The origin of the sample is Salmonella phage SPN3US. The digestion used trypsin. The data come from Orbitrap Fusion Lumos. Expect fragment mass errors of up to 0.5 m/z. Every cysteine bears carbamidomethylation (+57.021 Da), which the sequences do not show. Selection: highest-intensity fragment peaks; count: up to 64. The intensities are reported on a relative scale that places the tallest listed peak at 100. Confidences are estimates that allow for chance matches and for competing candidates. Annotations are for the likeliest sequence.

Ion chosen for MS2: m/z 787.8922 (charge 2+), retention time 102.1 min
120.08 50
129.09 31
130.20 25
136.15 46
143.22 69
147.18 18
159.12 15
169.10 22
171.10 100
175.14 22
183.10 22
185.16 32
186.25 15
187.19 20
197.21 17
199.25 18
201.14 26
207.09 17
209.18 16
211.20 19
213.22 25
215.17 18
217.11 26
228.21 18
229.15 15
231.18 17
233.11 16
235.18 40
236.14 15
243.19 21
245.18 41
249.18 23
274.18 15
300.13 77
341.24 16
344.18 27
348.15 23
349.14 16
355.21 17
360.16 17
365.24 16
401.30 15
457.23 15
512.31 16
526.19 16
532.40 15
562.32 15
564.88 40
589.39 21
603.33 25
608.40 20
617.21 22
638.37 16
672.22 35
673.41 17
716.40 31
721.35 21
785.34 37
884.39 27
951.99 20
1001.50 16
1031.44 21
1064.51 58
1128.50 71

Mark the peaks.
| m/z | ion |
|---|---|
| 147.18 | y(1) |
| 365.24 | y(3) |
| 512.31 | y(4) |
| 672.22 | y(5) |
| 785.34 | y(6) |
| 884.39 | y(7) |
| 1031.44 | y(8) |
| 1128.50 | y(9) |
| 564.88 | y(9)^2 |
| 638.37 | y(10)^2 |
| 171.10 | b(2) |
| 300.13 | b(3) |
| 129.09 | y(1)-H2O |
| 348.15 | y(3)-NH3 |
| 526.19 | b(5)-H2O |
| 143.22 | a(2) |
| 120.08 | imm F |
| 673.41 | y(5)+i |

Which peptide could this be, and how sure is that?
- GLEFPFVICFAM[Oxidation]K (prob. 99%)

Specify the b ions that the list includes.
b2 and b3.